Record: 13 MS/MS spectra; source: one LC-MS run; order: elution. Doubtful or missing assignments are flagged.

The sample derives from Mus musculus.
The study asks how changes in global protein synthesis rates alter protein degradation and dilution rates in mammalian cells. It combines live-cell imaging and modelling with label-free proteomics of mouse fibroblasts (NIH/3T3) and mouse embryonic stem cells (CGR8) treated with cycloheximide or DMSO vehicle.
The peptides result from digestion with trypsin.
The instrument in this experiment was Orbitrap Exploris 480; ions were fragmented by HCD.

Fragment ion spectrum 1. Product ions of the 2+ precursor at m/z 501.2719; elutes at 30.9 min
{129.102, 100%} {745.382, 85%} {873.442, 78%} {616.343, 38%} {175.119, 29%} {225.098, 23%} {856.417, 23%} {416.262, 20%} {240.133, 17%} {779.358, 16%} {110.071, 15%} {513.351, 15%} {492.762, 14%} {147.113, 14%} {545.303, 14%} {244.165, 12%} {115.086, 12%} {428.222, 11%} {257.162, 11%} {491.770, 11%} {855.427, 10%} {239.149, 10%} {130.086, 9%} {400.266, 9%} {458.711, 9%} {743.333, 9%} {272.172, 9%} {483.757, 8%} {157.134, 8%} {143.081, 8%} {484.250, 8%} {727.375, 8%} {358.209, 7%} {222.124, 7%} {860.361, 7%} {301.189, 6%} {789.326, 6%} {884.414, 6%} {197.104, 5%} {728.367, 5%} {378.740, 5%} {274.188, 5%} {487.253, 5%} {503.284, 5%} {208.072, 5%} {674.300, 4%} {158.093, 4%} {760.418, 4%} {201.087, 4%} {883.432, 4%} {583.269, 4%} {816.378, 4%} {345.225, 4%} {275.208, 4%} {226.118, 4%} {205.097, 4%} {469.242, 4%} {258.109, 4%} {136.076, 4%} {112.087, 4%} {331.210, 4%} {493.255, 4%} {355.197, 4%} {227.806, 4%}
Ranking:
  KQEAEAAVR (high)
Monoisotopic mass: 1000.5302 Da
Explained intensity: 52%
Organism: Mus musculus
Identified fragments:
- 112.087: immonium R-NH3
- 115.086: internal AA-CO
- 143.081: internal AA
- 158.093: y1-NH3
- 175.119: y1
- 201.087: internal EA
- 239.149: b2-H2O
- 240.133: b2-NH3
- 257.162: b2
- 258.109: internal QE
- 274.188: y2
- 345.225: y3
- 358.209: a3
- 416.262: y4
- 428.222: y8-H2O++
- 492.762: precursor-NH3++
- 545.303: y5
- 616.343: y6
- 727.375: y7-H2O
- 745.382: y7
- 855.427: y8-H2O
- 856.417: y8-NH3
- 873.442: y8

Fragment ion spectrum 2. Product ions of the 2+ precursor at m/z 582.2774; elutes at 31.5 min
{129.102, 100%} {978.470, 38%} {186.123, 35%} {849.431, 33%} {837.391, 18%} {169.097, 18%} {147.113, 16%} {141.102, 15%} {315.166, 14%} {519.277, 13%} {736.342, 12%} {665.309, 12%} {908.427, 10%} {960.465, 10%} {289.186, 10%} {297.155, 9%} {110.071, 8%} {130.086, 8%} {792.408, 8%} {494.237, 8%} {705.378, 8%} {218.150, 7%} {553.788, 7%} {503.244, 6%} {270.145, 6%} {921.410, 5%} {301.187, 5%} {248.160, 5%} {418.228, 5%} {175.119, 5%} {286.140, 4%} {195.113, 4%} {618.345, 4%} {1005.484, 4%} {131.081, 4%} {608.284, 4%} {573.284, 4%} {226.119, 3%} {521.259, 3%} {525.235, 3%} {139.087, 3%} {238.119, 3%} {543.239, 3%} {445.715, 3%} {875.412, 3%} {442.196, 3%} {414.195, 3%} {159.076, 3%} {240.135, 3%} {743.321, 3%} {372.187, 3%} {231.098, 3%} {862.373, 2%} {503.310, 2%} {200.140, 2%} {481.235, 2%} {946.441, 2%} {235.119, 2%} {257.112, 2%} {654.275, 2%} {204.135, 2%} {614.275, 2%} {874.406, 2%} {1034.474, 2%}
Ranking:
  GTPATAGSSGETK (high)
Monoisotopic mass: 1162.5466 Da
Explained intensity: 41%
Organism: Mus musculus
Identified fragments:
- 129.102: y1-H2O
- 130.086: y1-NH3
- 131.081: a2
- 147.113: y1
- 159.076: b2
- 238.119: b3-H2O
- 248.160: y2
- 270.145: internal TPA
- 445.715: y10-H2O++
- 481.235: b6-H2O
- 494.237: y11-H2O++
- 503.244: y11++
- 521.259: y5
- 608.284: y6
- 665.309: y7
- 736.342: y8
- 837.391: y9
- 908.427: y10
- 1005.484: y11
Further peaks fit a co-eluting peptide: GKEGSSVTEAAK (2+), giving b2 186.123, y2 218.150, y3 289.186, b3 315.166, b4 372.187, y4 418.228, y5 519.277, y6 618.345, y7 705.378, y8 792.408, y9 849.431, b9 875.412, b10 946.441, y10 978.470

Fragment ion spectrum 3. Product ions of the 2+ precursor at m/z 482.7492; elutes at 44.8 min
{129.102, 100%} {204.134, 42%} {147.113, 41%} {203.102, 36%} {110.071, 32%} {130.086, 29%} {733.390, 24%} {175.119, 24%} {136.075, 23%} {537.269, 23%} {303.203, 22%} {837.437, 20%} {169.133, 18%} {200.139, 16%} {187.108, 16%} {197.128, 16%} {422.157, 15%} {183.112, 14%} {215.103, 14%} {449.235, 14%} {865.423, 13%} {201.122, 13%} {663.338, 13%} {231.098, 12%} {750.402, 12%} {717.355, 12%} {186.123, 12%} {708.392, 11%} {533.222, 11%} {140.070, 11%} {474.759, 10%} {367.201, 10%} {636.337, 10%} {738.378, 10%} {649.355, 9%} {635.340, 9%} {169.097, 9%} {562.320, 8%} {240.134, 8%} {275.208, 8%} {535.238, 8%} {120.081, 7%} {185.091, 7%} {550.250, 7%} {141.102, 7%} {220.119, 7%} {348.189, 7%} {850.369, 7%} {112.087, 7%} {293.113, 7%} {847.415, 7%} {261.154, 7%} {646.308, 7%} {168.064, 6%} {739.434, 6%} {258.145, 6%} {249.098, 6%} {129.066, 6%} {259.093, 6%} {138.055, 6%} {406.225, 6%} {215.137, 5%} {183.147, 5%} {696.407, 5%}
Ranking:
  VDTSLTSNK (high)
Monoisotopic mass: 963.4873 Da
Explained intensity: 31%
Organism: Mus musculus
Identified fragments:
- 129.102: y1-H2O
- 130.086: y1-NH3
- 147.113: y1
- 187.108: a2
- 215.103: b2
- 261.154: y2
- 348.189: y3
- 449.235: y4
- 562.320: y5
- 649.355: y6
- 750.402: y7
- 847.415: y8-H2O
- 865.423: y8

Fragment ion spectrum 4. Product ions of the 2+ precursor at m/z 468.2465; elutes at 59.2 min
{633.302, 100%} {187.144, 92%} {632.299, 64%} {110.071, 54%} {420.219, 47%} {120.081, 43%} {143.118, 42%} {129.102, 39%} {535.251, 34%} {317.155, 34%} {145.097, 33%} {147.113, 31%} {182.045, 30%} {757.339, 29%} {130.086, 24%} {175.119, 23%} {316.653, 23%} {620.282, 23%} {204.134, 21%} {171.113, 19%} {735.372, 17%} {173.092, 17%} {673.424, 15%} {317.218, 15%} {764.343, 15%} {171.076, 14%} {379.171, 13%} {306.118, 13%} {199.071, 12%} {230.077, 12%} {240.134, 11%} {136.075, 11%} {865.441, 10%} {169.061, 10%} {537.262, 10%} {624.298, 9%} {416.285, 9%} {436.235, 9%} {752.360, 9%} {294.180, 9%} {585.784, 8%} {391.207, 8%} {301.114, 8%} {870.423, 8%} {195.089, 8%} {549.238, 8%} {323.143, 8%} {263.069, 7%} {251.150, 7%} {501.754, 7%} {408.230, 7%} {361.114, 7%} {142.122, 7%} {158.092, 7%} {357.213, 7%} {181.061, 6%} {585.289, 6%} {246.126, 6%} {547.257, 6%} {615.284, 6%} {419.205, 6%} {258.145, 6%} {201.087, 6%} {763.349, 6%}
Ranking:
  DM[Oxidation]GTVVLGK (fairly high)
Monoisotopic mass: 934.4794 Da
Explained intensity: 14%
Identified fragments:
- 129.102: y1-H2O
- 130.086: y1-NH3
- 147.113: y1
- 199.071: b2-CH4SO
- 204.134: y2
- 263.069: b2
- 317.218: y3
- 416.285: y4
- 673.424: y7

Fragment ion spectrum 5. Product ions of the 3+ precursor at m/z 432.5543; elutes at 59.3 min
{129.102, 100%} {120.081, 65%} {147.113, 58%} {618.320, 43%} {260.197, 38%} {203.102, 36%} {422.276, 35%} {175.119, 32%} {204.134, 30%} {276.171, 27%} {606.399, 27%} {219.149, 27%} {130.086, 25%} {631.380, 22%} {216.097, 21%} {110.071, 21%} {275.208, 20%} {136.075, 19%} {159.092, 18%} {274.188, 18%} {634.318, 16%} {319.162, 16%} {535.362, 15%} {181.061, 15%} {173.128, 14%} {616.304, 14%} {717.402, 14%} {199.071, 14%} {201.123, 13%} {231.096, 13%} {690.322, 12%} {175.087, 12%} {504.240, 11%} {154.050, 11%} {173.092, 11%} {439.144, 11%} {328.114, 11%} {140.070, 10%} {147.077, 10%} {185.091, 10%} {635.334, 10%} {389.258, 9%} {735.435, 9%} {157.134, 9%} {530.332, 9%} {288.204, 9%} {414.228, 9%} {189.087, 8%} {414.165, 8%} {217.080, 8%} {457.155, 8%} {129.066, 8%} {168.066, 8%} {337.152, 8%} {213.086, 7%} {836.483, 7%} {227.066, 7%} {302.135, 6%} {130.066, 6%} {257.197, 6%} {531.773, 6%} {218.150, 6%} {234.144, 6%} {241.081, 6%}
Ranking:
  SQEDTEAIFKK (high)
Monoisotopic mass: 1294.6405 Da
Explained intensity: 38%
Organism: Mus musculus
Identified fragments:
- 120.081: immonium F
- 129.102: y1-H2O
- 130.086: y1-NH3
- 147.113: y1
- 199.071: b2-NH3
- 216.097: b2
- 257.197: y2-H2O
- 275.208: y2
- 302.135: internal TEA
- 328.114: b3-NH3
- 422.276: y3
- 531.773: y9-H2O++
- 535.362: y4
- 606.399: y5
- 735.435: y6
- 836.483: y7

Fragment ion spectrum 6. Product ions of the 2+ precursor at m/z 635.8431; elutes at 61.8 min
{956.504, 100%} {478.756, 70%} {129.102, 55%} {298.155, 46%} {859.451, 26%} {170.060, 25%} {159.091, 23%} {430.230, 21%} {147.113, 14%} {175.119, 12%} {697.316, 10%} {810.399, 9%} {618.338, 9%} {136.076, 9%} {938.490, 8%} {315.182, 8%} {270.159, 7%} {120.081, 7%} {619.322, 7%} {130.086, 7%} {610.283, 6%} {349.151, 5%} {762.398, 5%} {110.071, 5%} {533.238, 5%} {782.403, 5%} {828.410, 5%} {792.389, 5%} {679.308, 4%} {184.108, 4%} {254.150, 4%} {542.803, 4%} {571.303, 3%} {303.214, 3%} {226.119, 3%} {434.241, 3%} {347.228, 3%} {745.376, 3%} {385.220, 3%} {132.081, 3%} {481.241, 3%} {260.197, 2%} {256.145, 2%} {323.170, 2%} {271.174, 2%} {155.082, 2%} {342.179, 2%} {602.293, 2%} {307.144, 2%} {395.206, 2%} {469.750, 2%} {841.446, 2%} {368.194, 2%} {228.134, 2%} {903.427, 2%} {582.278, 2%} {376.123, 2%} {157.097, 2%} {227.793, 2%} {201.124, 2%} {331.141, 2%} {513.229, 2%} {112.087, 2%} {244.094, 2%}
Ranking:
  WKPPQGTESIK (high)
Monoisotopic mass: 1269.6717 Da
Explained intensity: 70%
Organism: Mus musculus
Identified fragments:
- 129.102: y1-H2O
- 130.086: y1-NH3
- 147.113: y1
- 159.091: immonium W
- 201.124: internal SI
- 226.119: internal PQ
- 260.197: y2
- 298.155: b2-NH3
- 315.182: b2
- 323.170: internal PPQ
- 347.228: y3
- 395.206: b3-NH3
- 430.230: y8++
- 469.750: y9-H2O++
- 478.756: y9++
- 481.241: internal PPQGT
- 513.229: internal PQGTE
- 542.803: y10++
- 610.283: internal PPQGTE
- 745.376: y7-NH3
- 762.398: y7
- 841.446: y8-H2O
- 859.451: y8
- 938.490: y9-H2O
- 956.504: y9

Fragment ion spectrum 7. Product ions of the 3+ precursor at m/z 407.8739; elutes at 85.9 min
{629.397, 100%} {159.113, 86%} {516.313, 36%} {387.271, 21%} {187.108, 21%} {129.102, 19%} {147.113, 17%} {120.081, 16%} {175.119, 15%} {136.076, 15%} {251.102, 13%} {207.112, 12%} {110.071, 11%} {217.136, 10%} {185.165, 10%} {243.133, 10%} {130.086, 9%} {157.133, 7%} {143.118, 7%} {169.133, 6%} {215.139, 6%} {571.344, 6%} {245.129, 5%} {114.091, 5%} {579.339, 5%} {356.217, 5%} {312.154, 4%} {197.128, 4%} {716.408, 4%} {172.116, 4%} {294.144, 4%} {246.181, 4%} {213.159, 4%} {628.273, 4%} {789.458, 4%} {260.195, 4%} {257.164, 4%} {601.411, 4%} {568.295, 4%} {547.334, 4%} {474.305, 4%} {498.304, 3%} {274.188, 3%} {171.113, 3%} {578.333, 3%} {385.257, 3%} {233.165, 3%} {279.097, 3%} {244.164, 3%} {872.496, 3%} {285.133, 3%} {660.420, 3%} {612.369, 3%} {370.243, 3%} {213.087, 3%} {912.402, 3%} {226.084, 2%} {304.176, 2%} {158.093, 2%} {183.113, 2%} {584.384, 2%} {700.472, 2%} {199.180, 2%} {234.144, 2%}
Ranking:
  LPVFHFC[Carbamidomethyl]SSK (fairly high)
Monoisotopic mass: 1220.6012 Da
Explained intensity: 14%
Identified fragments:
- 110.071: immonium H
- 120.081: immonium F
- 129.102: y1-H2O
- 130.086: y1-NH3
- 147.113: y1
- 234.144: y2
- 628.273: y5
- 912.402: y7

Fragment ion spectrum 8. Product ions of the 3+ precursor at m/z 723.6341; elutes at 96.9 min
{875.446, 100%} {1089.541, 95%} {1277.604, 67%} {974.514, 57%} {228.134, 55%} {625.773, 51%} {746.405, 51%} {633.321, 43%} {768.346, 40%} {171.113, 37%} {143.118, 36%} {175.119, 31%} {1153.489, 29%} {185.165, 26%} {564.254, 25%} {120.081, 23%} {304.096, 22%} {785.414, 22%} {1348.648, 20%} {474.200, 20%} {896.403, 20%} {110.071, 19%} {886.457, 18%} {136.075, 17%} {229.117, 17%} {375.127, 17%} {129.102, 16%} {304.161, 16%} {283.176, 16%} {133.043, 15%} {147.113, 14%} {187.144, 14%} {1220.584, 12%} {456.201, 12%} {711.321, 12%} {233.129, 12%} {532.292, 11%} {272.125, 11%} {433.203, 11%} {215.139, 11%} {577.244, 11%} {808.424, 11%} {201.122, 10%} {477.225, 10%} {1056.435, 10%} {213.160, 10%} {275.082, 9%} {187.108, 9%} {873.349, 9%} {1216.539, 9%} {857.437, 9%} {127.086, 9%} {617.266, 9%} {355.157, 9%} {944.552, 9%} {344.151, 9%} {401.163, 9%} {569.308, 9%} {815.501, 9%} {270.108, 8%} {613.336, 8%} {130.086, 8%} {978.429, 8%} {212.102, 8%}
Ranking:
  GDVEMLC[Carbamidomethyl]GGPPC[Carbamidomethyl]QGFSGMNR (high)
Monoisotopic mass: 2167.8908 Da
Explained intensity: 24%
Organism: Mus musculus
Identified fragments:
- 120.081: immonium F
- 133.043: immonium C(cam)
- 175.119: y1
- 212.102: internal GGP
- 272.125: b3
- 275.082: internal C[Carbamidomethyl]GG
- 401.163: b4
- 477.225: y4
- 564.254: y5
- 577.244: y10++
- 617.266: y11-NH3++
- 625.773: y11++
- 711.321: y6
- 768.346: y7
- 896.403: y8
- 1056.435: y9
- 1153.489: y10
Further peaks fit a co-eluting peptide: VAGMDVELTVEER (2+), giving b2 171.113, b3 228.134, y2 304.161, y3 433.203, b5 474.200, y5 633.321, y6 746.405, y7 875.446, y8 974.514, y9 1089.541, y10 1220.584, y11 1277.604, y12 1348.648

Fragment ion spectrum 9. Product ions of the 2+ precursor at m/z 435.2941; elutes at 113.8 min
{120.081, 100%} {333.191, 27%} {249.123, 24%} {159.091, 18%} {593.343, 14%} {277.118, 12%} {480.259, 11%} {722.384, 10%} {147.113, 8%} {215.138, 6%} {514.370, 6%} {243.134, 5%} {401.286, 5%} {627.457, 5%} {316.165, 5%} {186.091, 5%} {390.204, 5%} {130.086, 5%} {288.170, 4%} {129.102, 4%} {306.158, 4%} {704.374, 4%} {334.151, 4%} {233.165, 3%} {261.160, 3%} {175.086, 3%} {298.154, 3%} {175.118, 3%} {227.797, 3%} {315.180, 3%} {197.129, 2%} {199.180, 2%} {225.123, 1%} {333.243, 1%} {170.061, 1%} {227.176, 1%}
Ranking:
  ELLLLIR (medium)
  ELILLLR (very low)
These differ only by I and L, which have the same mass.
Identified fragments for the first candidate:
- 175.118: y1
- 215.138: a2
- 225.123: b2-H2O
- 243.134: b2
- 401.286: y3
- 514.370: y4
- 627.457: y5

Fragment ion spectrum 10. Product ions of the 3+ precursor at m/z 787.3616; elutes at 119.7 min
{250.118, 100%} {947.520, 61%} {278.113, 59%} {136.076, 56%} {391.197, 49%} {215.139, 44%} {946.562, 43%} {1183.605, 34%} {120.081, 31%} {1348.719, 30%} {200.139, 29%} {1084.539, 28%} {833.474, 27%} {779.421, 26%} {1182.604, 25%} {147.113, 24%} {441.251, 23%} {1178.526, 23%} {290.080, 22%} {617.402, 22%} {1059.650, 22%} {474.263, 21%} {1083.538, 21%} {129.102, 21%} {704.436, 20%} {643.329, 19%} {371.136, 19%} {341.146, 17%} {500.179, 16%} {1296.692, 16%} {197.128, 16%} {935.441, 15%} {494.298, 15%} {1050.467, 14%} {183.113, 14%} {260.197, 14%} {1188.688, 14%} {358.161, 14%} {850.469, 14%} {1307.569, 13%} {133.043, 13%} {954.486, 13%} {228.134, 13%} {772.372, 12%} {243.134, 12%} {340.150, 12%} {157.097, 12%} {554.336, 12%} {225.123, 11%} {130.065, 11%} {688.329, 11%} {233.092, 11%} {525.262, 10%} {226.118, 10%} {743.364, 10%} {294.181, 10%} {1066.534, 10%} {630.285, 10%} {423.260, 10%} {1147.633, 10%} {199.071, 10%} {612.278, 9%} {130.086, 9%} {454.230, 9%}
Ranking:
  SPGTWTIYFEGADYESHLMR (fairly high)
Monoisotopic mass: 2359.0579 Da
Explained intensity: 17%
Organism: Mus musculus
Identified fragments:
- 120.081: immonium F
- 136.076: immonium Y
- 157.097: a2
- 612.278: b6-H2O
- 630.285: b6
- 643.329: y5
- 743.364: b7
- 772.372: y6
- 935.441: y7
- 1050.467: y8
- 1178.526: y10
- 1307.569: y11
Further peaks fit a co-eluting peptide: NYIVEDGDIIFFK (2+), giving y1 147.113, b2 278.113, y2 294.181, b3 391.197, y3 441.251, y4 554.336, y8 954.486, y9 1083.538, y10 1182.604

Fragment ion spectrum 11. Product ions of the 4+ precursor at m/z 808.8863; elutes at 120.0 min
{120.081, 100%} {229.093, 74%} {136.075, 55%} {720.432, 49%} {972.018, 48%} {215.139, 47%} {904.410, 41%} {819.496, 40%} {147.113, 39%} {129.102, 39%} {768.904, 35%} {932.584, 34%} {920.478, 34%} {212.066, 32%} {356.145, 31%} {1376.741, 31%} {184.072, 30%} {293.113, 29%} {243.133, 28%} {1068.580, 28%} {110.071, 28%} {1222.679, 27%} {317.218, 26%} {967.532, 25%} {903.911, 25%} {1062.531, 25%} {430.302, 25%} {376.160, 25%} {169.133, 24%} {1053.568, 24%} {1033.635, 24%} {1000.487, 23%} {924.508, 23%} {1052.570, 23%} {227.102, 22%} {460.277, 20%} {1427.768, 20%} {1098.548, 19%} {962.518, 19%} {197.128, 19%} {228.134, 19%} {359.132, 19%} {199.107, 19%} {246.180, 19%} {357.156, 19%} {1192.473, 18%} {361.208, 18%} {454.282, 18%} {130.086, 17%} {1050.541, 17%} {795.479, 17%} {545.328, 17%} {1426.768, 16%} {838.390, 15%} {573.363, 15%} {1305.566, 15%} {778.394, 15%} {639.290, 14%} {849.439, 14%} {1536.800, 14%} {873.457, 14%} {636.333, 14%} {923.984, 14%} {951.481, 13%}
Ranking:
  MGEDM[Oxidation]HTIGFGIYEVPEELTGQTNIHLGK (medium)
  M[Oxidation]GEDMHTIGFGIYEVPEELTGQTNIHLGK (very low)
The site of the modification is ambiguous.
Identified fragments for the first candidate:
- 110.071: immonium H
- 120.081: immonium F
- 129.102: y1-H2O
- 130.086: y1-NH3
- 136.075: immonium Y
- 147.113: y1
- 317.218: y3
- 356.145: internal PEE
- 454.282: y4
- 768.904: y14++
- 967.532: y9
- 1068.580: y10
- 1192.473: b11
- 1305.566: b12
- 1536.800: y14

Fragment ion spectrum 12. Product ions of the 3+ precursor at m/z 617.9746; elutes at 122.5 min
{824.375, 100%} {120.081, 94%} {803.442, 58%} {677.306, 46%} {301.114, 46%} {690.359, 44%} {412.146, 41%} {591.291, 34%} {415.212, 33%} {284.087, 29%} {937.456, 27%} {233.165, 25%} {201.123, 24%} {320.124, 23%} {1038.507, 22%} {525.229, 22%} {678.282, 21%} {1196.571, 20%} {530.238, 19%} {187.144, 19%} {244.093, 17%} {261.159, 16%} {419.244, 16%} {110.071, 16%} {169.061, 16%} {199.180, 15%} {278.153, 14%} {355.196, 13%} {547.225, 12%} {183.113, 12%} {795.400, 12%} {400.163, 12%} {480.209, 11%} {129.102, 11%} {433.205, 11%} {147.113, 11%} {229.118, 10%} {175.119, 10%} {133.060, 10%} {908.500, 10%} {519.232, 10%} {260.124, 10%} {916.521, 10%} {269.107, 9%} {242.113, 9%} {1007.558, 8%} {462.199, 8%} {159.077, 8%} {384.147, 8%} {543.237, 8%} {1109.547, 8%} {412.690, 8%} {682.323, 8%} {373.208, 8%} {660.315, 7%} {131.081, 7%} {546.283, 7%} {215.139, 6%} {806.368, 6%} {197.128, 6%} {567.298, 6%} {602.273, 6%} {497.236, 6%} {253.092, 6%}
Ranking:
  EGDQLLSATIFFDHMK (fairly high)
Monoisotopic mass: 1850.8873 Da
Explained intensity: 67%
Organism: Mus musculus
Identified fragments:
- 110.071: immonium H
- 120.081: immonium F
- 129.102: y1-H2O
- 147.113: y1
- 159.077: a2
- 169.061: b2-H2O
- 183.113: internal LS-H2O
- 187.144: internal TI-CO
- 197.128: internal TI-H2O
- 201.123: internal LS
- 215.139: internal TI
- 233.165: internal IF-CO
- 242.113: internal SAT-H2O
- 244.093: internal DQ
- 253.092: internal DH
- 260.124: internal SAT
- 261.159: internal IF
- 269.107: internal HM
- 278.153: y2
- 284.087: b3-H2O
- 301.114: internal GDQ
- 373.208: internal LSAT
- 400.163: internal FDH
- 412.146: b4-H2O
- 412.690: y6++
- 415.212: y3
- 525.229: b5-H2O
- 530.238: y4
- 543.237: b5
- 547.225: internal FFDH
- 677.306: y5
- 806.368: y6-H2O
- 824.375: y6
- 937.456: y7
- 1038.507: y8
- 1109.547: y9
- 1196.571: y10
Further peaks fit a co-eluting peptide: GDFILVGDLMR (2+), giving y1 175.119, b3 320.124, y3 419.244, b4 433.205, y5 591.291, y6 690.359, y7 803.442, y8 916.521

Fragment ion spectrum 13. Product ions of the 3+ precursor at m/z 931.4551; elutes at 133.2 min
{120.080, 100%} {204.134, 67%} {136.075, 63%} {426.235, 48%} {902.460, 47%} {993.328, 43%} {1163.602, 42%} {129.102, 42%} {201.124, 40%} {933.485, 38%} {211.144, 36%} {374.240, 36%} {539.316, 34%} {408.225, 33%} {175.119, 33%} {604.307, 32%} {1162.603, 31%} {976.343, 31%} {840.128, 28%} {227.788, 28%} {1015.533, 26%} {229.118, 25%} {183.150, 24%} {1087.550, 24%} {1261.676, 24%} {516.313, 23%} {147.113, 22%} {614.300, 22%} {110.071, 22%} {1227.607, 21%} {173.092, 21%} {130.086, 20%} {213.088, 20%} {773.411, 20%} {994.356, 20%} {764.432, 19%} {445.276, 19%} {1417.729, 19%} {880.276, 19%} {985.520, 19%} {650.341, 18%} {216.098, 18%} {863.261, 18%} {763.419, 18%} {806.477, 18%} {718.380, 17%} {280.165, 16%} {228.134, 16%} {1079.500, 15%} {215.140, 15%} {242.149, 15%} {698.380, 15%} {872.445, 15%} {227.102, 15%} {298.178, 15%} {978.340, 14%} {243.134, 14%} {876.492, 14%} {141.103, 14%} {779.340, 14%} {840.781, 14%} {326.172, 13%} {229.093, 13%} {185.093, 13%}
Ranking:
  NNEC[Carbamidomethyl]C[Carbamidomethyl]MAIPLSQIVFIEEQAAGIGK (high)
Monoisotopic mass: 2791.3343 Da
Explained intensity: 42%
Organism: Mus musculus
Identified fragments:
- 120.080: immonium F
- 129.102: y1-H2O
- 130.086: y1-NH3
- 147.113: y1
- 204.134: y2
- 228.134: internal GIG
- 229.093: b2
- 242.149: internal AGI
- 280.165: internal PLS-H2O
- 298.178: internal PLS
- 374.240: y4
- 426.235: internal PLSQ
- 445.276: y5
- 516.313: y6
- 539.316: internal PLSQI
- 773.411: y8
- 880.276: b7
- 902.460: y9
- 1015.533: y10
- 1162.603: y11
- 1163.602: y11 13C
- 1261.676: y12